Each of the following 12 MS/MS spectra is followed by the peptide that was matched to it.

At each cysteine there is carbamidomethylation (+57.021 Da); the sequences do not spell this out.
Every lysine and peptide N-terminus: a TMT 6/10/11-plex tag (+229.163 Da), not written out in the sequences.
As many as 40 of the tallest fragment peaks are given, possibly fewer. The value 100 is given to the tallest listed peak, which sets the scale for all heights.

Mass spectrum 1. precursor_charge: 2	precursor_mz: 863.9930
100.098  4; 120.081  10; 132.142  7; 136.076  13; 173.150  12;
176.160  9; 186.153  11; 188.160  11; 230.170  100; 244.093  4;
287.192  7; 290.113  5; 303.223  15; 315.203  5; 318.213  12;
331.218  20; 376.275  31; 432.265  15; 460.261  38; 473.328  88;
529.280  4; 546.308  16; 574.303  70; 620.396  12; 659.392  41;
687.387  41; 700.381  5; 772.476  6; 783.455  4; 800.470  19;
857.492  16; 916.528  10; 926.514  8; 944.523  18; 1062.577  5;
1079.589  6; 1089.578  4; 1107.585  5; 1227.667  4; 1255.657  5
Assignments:
mz,ion
120.081,imm. F
136.076,imm. Y
230.170,tag ion
244.093,internal EN
303.223,a1
331.218,b1
376.275,y1
432.265,a2
460.261,b2
473.328,y2
546.308,a3
574.303,b3
620.396,y3
659.392,a4
687.387,b4
772.476,a5
783.455,y4
800.470,b5
857.492,b6
916.528,a7
926.514,b7-H2O
944.523,b7
1079.589,a8
1089.578,b8-H2O
1107.585,b8
Proposed peptide: TENLLGSYFPK
Posterior probability: 99%
Modified residues: only the fixed ones; Theoretical neutral mass: 1725.9707 Da; Explained intensity: 85%; Bonds covered: 10 of 10; Measured neutral mass: 1725.971 Da

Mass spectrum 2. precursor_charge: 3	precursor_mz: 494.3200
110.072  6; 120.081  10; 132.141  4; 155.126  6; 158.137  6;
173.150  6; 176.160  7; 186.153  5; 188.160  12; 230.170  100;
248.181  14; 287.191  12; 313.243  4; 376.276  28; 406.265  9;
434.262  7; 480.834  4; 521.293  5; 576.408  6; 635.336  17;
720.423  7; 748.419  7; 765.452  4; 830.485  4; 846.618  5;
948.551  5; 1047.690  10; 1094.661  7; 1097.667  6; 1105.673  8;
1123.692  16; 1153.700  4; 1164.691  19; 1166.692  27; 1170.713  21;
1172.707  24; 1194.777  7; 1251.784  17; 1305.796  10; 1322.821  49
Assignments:
mz,ion
120.081,imm. F
230.170,tag ion
287.191,b1
376.276,y1
406.265,a2
434.262,b2
480.834,y4 2+
521.293,b3
635.336,b4
720.423,a5
748.419,b5
846.618,y3
1047.690,y5
1105.673,b6
Proposed peptide: GFSNLKK
Posterior probability: 99%
Modified residues: only the fixed ones; Theoretical neutral mass: 1479.9382 Da; Explained intensity: 43%; Bonds covered: 6 of 6; Measured neutral mass: 1479.938 Da

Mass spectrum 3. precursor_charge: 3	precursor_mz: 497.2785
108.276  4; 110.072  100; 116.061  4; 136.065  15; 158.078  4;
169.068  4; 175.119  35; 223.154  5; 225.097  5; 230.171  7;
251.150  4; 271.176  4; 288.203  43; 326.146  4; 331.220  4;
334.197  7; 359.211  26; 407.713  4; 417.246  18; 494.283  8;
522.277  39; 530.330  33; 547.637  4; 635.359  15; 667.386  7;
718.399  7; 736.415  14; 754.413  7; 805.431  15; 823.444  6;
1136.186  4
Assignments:
mz,ion
110.072,imm. H
175.119,y1
223.154,internal HL-CO
225.097,internal SH
230.171,tag ion
251.150,internal HL
271.176,y2-NH3
288.203,y2
326.146,internal TSH
331.220,a1
334.197,y5 2+
359.211,b1
417.246,y3
494.283,a2
522.277,b2
530.330,y4
635.359,b3
667.386,y5
718.399,b4-H2O
736.415,b4
754.413,y6
805.431,b5-H2O
823.444,b5
Proposed peptide: EYLTSHLEIR
Posterior probability: 99%
Modified residues: only the fixed ones; Theoretical neutral mass: 1488.8139 Da; Explained intensity: 91%; Bonds covered: 9 of 9; Measured neutral mass: 1488.814 Da

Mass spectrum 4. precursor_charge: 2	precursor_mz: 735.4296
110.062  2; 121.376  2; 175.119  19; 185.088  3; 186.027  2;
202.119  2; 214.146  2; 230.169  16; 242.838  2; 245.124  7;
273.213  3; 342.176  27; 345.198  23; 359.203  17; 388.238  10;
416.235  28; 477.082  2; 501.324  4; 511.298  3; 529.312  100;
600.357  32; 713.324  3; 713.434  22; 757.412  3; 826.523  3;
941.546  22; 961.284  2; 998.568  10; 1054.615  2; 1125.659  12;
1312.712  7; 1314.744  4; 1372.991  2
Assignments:
mz,ion
175.119,y1
230.169,tag ion
245.124,y2-NH3
342.176,y3-NH3
345.198,b1
359.203,y3
388.238,a2
416.235,b2
501.324,a3
511.298,b3-H2O
529.312,b3
600.357,b4
713.434,b5
757.412,y7
826.523,b6
941.546,b7
998.568,b8
1054.615,y10
1125.659,y11
Proposed peptide: DAIAILDGIPSR
Posterior probability: 99%
Modified residues: only the fixed ones; Theoretical neutral mass: 1468.8452 Da; Explained intensity: 90%; Bonds covered: 10 of 11; Measured neutral mass: 1468.845 Da

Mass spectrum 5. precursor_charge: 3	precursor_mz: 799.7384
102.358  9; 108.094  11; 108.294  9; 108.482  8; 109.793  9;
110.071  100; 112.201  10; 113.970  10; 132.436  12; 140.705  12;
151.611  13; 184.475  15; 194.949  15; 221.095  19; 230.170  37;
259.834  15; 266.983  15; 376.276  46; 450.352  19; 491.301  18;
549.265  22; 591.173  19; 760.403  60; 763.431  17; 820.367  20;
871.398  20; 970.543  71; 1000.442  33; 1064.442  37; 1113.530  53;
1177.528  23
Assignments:
mz,ion
110.071,imm. H
230.170,tag ion
376.276,y1
491.301,y2
760.403,y5
820.367,b5
871.398,b6-CH4SO
970.543,y7
1000.442,b7-CH4SO
1064.442,b7
1113.530,b8-CH4SO
1177.528,b8
Proposed peptide: EM[+15.9949]QADDELLHPLGPDDK
Posterior probability: 90%
Modified residues: oxidation on M2; Theoretical neutral mass: 2396.1935 Da; Explained intensity: 67%; Bonds covered: 7 of 16; Measured neutral mass: 2396.193 Da

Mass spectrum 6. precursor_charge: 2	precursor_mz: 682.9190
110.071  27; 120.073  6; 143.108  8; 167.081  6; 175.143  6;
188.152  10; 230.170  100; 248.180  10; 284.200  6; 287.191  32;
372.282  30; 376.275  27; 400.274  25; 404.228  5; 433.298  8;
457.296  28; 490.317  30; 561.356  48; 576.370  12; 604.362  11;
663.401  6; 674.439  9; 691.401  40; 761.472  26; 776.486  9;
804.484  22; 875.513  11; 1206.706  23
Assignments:
mz,ion
230.170,tag ion
287.191,b1
372.282,a2
376.275,y1
400.274,b2
433.298,y2
457.296,b3
490.317,y3
561.356,y4
576.370,a4
604.362,b4
663.401,a5
674.439,y5
691.401,b5
761.472,y6
776.486,a6
804.484,b6
875.513,b7
Proposed peptide: GLGFSIAGGK
Posterior probability: 99%
Modified residues: only the fixed ones; Theoretical neutral mass: 1363.8229 Da; Explained intensity: 82%; Bonds covered: 9 of 9; Measured neutral mass: 1363.823 Da

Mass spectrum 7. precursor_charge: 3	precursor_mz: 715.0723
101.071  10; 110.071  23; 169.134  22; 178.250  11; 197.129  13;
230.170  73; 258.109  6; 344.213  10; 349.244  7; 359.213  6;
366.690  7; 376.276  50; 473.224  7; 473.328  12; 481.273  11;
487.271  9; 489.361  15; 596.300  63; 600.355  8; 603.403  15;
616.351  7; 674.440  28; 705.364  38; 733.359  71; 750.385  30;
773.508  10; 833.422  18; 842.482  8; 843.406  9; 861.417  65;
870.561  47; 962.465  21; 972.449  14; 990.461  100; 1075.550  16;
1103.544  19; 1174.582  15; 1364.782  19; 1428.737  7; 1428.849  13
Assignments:
mz,ion
101.071,imm. Q
110.071,imm. H
169.134,internal VP-CO
197.129,internal VP
230.170,tag ion
258.109,internal QE
344.213,b1
376.276,y1
481.273,b2
489.361,y2
596.300,b3
603.403,y3
674.440,y4
705.364,a4
733.359,b4
773.508,y5
833.422,a5
843.406,b5-H2O
861.417,b5
870.561,y6
962.465,a6
972.449,b6-H2O
990.461,b6
1075.550,a7
1103.544,b7
1174.582,b8
Proposed peptide: NHDHQEIAVPVANLK
Posterior probability: 99%
Modified residues: only the fixed ones; Theoretical neutral mass: 2142.1951 Da; Explained intensity: 84%; Bonds covered: 14 of 14; Measured neutral mass: 2142.195 Da

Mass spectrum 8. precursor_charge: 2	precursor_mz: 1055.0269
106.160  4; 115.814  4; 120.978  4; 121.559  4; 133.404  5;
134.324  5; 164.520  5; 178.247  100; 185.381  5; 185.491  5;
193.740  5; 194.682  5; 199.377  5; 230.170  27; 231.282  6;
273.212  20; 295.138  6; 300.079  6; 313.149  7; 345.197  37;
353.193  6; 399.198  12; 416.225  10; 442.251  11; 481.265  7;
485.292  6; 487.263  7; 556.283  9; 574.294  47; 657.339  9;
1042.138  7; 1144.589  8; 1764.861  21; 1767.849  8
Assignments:
mz,ion
230.170,tag ion
313.149,internal PASG
345.197,b1
399.198,y4-NH3
416.225,y4
442.251,b2
485.292,a3
487.263,y5
556.283,y6-H2O
574.294,y6
657.339,b5
1144.589,b9
1764.861,y17
Proposed peptide: DPASGICTLLYDSAPSGR
Posterior probability: 90%
Modified residues: only the fixed ones; Theoretical neutral mass: 2108.0411 Da; Explained intensity: 49%; Bonds covered: 7 of 17; Measured neutral mass: 2108.039 Da

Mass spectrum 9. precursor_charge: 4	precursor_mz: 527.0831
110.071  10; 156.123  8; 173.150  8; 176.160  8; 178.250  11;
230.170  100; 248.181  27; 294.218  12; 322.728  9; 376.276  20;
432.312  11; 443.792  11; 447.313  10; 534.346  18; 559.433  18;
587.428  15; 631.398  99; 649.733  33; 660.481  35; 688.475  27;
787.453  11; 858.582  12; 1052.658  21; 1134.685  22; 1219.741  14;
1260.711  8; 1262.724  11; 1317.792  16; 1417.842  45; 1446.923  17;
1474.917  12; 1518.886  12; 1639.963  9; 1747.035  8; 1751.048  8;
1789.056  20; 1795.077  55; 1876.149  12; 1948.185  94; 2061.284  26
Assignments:
mz,ion
230.170,tag ion
294.218,b1 2+
376.276,y1
443.792,b4 2+
447.313,y2
534.346,y3
559.433,a1
587.428,b1
631.398,y4
660.481,a2
688.475,b2
787.453,internal PTSSGK
1219.741,y8
1417.842,y10
1446.923,a8
1474.917,b8
1518.886,y11
Proposed peptide: KTPTSSGKPSAK
Posterior probability: 99%
Modified residues: only the fixed ones; Theoretical neutral mass: 2104.3027 Da; Explained intensity: 52%; Bonds covered: 7 of 11; Measured neutral mass: 2104.303 Da

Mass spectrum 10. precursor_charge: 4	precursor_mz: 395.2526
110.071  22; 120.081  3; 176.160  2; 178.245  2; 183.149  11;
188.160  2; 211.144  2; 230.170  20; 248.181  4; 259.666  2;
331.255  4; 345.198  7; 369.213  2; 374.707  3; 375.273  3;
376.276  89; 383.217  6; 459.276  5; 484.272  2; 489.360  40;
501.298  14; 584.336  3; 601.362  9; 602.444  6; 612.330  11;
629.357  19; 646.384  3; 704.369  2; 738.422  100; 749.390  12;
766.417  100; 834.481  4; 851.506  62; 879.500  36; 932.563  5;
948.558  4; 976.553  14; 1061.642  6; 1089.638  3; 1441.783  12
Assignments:
mz,ion
110.071,imm. H
183.149,internal LP-CO
211.144,internal LP
230.170,tag ion
345.198,b1
374.707,b4-H2O 2+
376.276,y1
484.272,b2-NH3
489.360,y2
501.298,b2
601.362,a3
602.444,y3
612.330,b3-NH3
629.357,b3
738.422,a4
749.390,b4-NH3
766.417,b4
851.506,a5
879.500,b5
948.558,a6
976.553,b6
1061.642,a7
1089.638,b7
Proposed peptide: DRQHLPLIK
Posterior probability: 99%
Modified residues: only the fixed ones; Theoretical neutral mass: 1576.9819 Da; Explained intensity: 90%; Bonds covered: 8 of 8; Measured neutral mass: 1576.981 Da

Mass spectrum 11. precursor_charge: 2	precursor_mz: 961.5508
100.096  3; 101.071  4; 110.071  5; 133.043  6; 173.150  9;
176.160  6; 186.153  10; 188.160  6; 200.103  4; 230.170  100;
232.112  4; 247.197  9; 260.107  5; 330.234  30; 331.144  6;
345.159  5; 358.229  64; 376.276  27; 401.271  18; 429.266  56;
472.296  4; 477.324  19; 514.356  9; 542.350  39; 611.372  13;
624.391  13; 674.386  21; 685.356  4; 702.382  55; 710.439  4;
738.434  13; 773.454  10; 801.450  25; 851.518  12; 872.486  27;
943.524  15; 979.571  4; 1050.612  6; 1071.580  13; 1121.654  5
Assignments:
mz,ion
101.071,imm. Q
133.043,imm. C(cam)
200.103,internal AQ
230.170,tag ion
232.112,internal CV-CO
260.107,internal CV
330.234,a1
331.144,internal CVA
345.159,internal ALC
358.229,b1
376.276,y1
401.271,a2
429.266,b2
477.324,y2
514.356,a3
542.350,b3
624.391,y3
674.386,a4
685.356,b4-NH3
702.382,b4
738.434,y4
773.454,a5
801.450,b5
851.518,y5
872.486,b6
943.524,b7
979.571,y6
1050.612,y7
1071.580,b8
1121.654,y8
Proposed peptide: QALCVAAQLNFTK
Posterior probability: 99%
Modified residues: only the fixed ones; Theoretical neutral mass: 1921.0861 Da; Explained intensity: 90%; Bonds covered: 12 of 12; Measured neutral mass: 1921.087 Da

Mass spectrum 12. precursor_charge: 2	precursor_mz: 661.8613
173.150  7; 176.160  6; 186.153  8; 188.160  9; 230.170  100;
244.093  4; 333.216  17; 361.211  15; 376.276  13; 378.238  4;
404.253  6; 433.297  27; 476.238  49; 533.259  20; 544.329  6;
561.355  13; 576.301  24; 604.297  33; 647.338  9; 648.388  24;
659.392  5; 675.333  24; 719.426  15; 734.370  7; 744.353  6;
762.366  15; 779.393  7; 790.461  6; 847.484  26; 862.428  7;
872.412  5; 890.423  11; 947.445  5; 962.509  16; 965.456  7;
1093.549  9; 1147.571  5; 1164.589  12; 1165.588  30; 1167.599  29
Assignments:
mz,ion
230.170,tag ion
244.093,internal DGA
333.216,a1
361.211,b1
376.276,y1
433.297,y2
476.238,b2
533.259,b3
544.329,y3-NH3
561.355,y3
576.301,a4
604.297,b4
647.338,a5
648.388,y4
675.333,b5
719.426,y5
734.370,a6
744.353,b6-H2O
762.366,b6
790.461,y6
847.484,y7
862.428,a7
872.412,b7-H2O
890.423,b7
947.445,b8
962.509,y8
Proposed peptide: MDGAASQGK
Posterior probability: 99%
Modified residues: only the fixed ones; Theoretical neutral mass: 1321.7066 Da; Explained intensity: 77%; Bonds covered: 8 of 8; Measured neutral mass: 1321.708 Da

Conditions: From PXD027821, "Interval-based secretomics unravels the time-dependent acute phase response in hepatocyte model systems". Taxonomy: Homo sapiens. The study measures time-resolved protein secretion of the hepatocyte cell lines HepG2 and HepaRG after acute-phase stimulation with IL1b or IL6, using short serum-free collection windows over several days. It also tests ADAM and matrix metalloprotease inhibitors, such as TAPI-0, for their effect on cell surface shedding. Samples were multiplexed with TMT labels. Peptides were generated by digestion with trypsin. Instrument of acquisition: Q Exactive.